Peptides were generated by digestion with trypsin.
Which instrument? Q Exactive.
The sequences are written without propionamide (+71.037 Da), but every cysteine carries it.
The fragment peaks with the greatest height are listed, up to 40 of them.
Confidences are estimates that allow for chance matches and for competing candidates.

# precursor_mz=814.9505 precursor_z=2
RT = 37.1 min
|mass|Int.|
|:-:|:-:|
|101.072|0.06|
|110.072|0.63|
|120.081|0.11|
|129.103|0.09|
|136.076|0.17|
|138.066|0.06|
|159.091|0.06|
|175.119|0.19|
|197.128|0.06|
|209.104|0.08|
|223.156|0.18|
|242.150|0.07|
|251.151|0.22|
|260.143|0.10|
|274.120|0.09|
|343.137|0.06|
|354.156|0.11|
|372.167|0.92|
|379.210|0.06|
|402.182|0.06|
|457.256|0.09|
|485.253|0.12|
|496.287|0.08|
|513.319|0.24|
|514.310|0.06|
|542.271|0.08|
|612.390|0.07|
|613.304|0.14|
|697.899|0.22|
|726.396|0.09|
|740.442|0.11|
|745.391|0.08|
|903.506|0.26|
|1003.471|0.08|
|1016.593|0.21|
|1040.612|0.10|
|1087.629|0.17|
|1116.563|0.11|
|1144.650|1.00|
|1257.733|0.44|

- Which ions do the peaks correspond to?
  101.072 -> Q immonium | 110.072 -> H immonium | 136.076 -> Y immonium | 175.119 -> y1 | 197.128 -> internal VP | 209.104 -> internal AH | 223.156 -> internal HL-CO | 242.150 -> internal LGA | 251.151 -> internal HL | 354.156 -> b3-H2O | 372.167 -> b3 | 379.210 -> internal AHLG | 457.256 -> a4 | 485.253 -> b4 | 496.287 -> y5-NH3 | 513.319 -> y5 | 542.271 -> b5 | 612.390 -> y6 | 613.304 -> b6 | 697.899 -> y13²⁺ | 726.396 -> b7 | 740.442 -> y7 | 903.506 -> y8 | 1016.593 -> y9 | 1087.629 -> y10 | 1144.650 -> y11 | 1257.733 -> y12

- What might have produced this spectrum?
  YAHLGALYQVPAGLR
Confidence: 0.99
Could also be: -

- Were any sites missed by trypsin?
  None present.